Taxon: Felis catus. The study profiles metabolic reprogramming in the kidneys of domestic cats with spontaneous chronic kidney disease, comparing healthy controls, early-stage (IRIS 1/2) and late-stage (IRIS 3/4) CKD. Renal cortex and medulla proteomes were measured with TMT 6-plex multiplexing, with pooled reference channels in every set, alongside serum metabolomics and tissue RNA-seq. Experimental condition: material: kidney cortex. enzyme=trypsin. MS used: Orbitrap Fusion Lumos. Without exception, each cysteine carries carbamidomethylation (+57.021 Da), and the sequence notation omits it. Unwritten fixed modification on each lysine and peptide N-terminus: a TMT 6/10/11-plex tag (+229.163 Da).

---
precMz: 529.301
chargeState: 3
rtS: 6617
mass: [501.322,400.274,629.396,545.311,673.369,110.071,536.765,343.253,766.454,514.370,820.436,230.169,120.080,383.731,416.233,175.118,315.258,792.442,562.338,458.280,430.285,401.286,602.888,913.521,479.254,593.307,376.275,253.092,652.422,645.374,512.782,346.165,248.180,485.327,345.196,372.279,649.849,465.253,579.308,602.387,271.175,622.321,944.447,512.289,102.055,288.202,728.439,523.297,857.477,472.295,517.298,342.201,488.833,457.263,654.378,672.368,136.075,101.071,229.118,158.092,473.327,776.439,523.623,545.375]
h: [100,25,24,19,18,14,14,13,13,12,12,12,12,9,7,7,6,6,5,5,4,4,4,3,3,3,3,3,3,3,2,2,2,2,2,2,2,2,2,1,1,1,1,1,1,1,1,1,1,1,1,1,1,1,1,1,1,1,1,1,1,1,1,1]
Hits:
1. LSDQFHDILIR (secure, 99%)
Formula: C69[13C]4H117N18[15N]O20 | Calculated mass: 1584.8827 Da | Protein: EF-hand domain-containing protein (ABHD5, A0ABI7VPQ4) | Organism: Felis catus | Measured neutral mass: 1584.881 Da
Fragment annotation: imm Q (101.071); imm H (110.071); imm F (120.080); y1-NH3 (158.092); y1 (175.118); int(DI) (229.118); intact tag (230.169); int(HD) (253.092); y2-NH3 (271.175); y2 (288.202); a1 (315.258); int(DIL) (342.201); b1 (343.253); y6++ (383.731); y3 (401.286); b2 (430.285); y7++ (457.263); b6++ (479.254); y8-H2O++ (512.289); y8-NH3++ (512.782); y4 (514.370); parent-H2O+++ (523.297); parent-NH3+++ (523.623); b7++ (536.765); b3 (545.311); b8++ (593.307); y10++ (622.321); y5 (629.396); a4 (645.374); b9++ (649.849); b4 (673.369); y6 (766.454); a5 (792.442); b5 (820.436); y7 (913.521)